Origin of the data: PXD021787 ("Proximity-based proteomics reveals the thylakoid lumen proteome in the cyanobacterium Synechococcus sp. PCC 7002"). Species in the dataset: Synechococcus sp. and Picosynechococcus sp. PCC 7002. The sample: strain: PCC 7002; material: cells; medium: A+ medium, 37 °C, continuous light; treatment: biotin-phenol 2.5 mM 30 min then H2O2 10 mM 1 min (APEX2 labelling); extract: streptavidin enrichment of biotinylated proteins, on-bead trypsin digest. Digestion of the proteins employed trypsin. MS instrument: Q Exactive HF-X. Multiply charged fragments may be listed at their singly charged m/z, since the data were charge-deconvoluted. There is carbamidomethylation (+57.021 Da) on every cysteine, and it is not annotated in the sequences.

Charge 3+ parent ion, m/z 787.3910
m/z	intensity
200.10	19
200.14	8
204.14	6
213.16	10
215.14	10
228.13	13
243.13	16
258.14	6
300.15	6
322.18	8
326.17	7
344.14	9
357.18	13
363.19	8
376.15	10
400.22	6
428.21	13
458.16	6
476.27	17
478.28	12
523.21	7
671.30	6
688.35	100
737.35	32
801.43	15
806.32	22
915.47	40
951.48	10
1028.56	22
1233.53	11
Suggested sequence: IENAPYDSVEDVLNIPDLSEK (99%)
Modifications: none; Molecular formula: C103H162N24O39; Cleavages seen: 10 of 20; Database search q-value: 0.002; Source protein: Photosystem II extrinsic protein U (psbU, P74765); Location: 85-105; Precursor neutral mass: 2359.151 Da; Specificity: one end was not made by the enzyme; Residues whose order the peaks leave open: I1-E2, P5-D11, P16-D17, S19-K21
Fragment matches: int LN-CO (200.14); int VL (213.16); a2 (215.14); int LN (228.13); b2 (243.13); y2-H2O (258.14); int IPD (326.17); int VED (344.14); b3 (357.18); y3 (363.19); int PYD (376.15); a4 (400.22); b4 (428.21); y4 (476.27); b6-NH3 (671.30); y6 (688.35); y7 (801.43); y8 (915.47); y9 (1028.56); b11 (1233.53)